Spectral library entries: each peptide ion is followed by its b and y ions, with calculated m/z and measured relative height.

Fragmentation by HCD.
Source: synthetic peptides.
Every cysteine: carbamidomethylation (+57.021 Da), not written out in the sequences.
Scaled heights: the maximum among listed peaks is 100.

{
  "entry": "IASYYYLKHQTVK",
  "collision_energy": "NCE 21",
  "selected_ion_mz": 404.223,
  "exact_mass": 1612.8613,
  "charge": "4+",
  "mzs": [147.113, 185.128, 246.181, 272.160, 306.677, 339.534, 370.724, 393.889, 427.266, 448.243, 477.254, 500.933, 508.798, 590.330, 612.346, 671.861, 715.377, 740.441],
  "intensities": [6, 19, 2, 2, 2, 7, 5, 3, 17, 17, 67, 75, 40, 100, 15, 79, 49, 3],
  "assignment": ["y1", "b2", "y2", "b3", "y5^2", "y8^3", "y6^2", "y9^3", "y7^2", "y10^3", "y11^3", "y12^3", "y8^2", "y9^2", "y5", "y10^2", "y11^2", "y6"]
}

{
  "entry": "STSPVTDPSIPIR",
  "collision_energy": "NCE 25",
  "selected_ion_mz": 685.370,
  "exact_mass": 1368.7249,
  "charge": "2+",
  "mzs": [175.119, 189.087, 276.119, 288.203, 341.716, 373.172, 385.256, 472.240, 498.340, 499.287, 547.814, 573.288, 585.372, 591.330, 641.854, 682.425, 688.315, 797.452, 872.400, 898.499, 985.484, 997.568, 1094.620, 1181.652],
  "intensities": [2, 3, 2, 1, 1, 2, 30, 5, 1, 1, 100, 3, 2, 47, 1, 54, 6, 16, 1, 34, 6, 6, 19, 5],
  "assignment": ["y1", "b2", "b3", "y2", "y6^2", "b4", "y3", "b5", "y4", "y9^2", "y10^2", "b6", "y5", "y11^2", "y12^2", "y6", "b7", "y7", "b9", "y8", "b10", "y9", "y10", "y11"]
}

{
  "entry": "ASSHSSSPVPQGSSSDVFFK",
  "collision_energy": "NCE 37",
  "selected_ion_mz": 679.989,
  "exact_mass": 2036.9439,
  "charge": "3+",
  "mzs": [147.113, 159.076, 294.181, 383.167, 441.250, 470.199, 540.318, 557.231, 599.791, 644.263, 741.316, 840.385, 973.463, 1101.521, 1198.574],
  "intensities": [100, 23, 70, 39, 64, 49, 28, 20, 55, 86, 25, 89, 86, 23, 42],
  "assignment": ["y1", "b2", "y2", "b4", "y3", "b5", "y4", "b6", "y11^2", "b7", "b8", "b9", "y9", "y10", "y11"]
}

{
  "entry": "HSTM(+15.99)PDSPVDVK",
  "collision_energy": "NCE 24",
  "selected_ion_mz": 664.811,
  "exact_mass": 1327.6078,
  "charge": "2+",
  "mzs": [147.113, 225.098, 246.181, 326.146, 361.208, 473.181, 542.224, 557.329, 596.282, 644.361, 685.261, 772.293, 856.441, 968.414, 1003.477, 1083.441, 1104.524, 1182.510, 1191.556],
  "intensities": [28, 65, 100, 6, 14, 38, 8, 13, 10, 46, 36, 15, 52, 7, 8, 83, 50, 27, 29],
  "assignment": ["y1", "b2", "y2", "b3", "y3", "b4", "b10^2", "y5", "y11^2", "y6", "b6", "b7", "y8", "b9", "y9", "b10", "y10", "b11", "y11"]
}

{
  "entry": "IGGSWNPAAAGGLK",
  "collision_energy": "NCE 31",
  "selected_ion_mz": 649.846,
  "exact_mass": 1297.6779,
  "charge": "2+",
  "mzs": [147.113, 171.113, 228.134, 260.197, 315.166, 317.218, 342.706, 374.240, 399.727, 445.277, 492.767, 501.246, 516.314, 564.793, 587.351, 593.304, 615.289, 684.404, 783.378, 798.447, 854.416, 925.453, 984.526, 1039.496, 1071.558, 1128.580, 1185.601],
  "intensities": [3, 7, 5, 1, 4, 2, 3, 10, 1, 10, 1, 2, 11, 1, 5, 1, 4, 100, 1, 36, 1, 1, 14, 1, 3, 5, 14],
  "assignment": ["y1", "b2", "b3", "y2", "b4", "y3", "y8^2", "y4", "y9^2", "y5", "y10^2", "b5", "y6", "y12^2", "y7", "y13^2", "b6", "y8", "b8", "y9", "b9", "b10", "y10", "b12", "y11", "y12", "y13"]
}

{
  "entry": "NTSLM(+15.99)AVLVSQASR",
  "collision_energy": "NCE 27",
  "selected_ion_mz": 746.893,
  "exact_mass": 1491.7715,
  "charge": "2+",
  "mzs": [175.119, 216.098, 262.151, 303.130, 333.188, 416.214, 461.247, 539.290, 548.279, 563.249, 595.832, 634.286, 639.348, 647.347, 733.355, 760.431, 846.439, 859.500, 930.537, 945.507, 1077.572, 1190.656, 1277.688],
  "intensities": [16, 42, 8, 9, 11, 3, 12, 5, 70, 8, 5, 9, 8, 53, 14, 100, 9, 40, 54, 6, 43, 17, 13],
  "assignment": ["y1", "b2", "y2", "b3", "y3", "b4", "y4", "y10^2", "y5", "b5", "y11^2", "b6", "y12^2", "y6", "b7", "y7", "b8", "y8", "y9", "b9", "y10", "y11", "y12"]
}

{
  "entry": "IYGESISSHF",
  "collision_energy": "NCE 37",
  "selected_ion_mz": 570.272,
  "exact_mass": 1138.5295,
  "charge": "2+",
  "mzs": [166.086, 277.155, 303.145, 334.176, 390.177, 477.209, 590.293, 677.325, 806.368, 863.389, 1026.453],
  "intensities": [14, 19, 100, 9, 41, 52, 16, 29, 9, 67, 32],
  "assignment": ["y1", "b2", "y2", "b3", "y3", "y4", "y5", "y6", "y7", "y8", "y9"]
}